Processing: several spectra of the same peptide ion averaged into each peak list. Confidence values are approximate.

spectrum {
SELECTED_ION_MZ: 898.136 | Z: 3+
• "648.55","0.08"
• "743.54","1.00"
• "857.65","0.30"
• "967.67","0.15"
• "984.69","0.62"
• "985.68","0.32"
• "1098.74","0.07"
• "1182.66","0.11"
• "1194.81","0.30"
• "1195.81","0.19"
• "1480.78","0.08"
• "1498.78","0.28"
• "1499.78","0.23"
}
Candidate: VSPAIDHLDAYDSNPLQLGLAVVER - weak, 60%
Identified fragments:
743.54: y7
984.69: y9
985.68: y9+i
1194.81: y11
1498.78: b14
1499.78: b14+i
1195.81: y11+i
967.67: y9-NH3
1182.66: b11
1480.78: b14-H2O

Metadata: The sample material stems from Zea mays. Ions fragmented via HCD. Expect fragment mass errors of up to 0.5 m/z.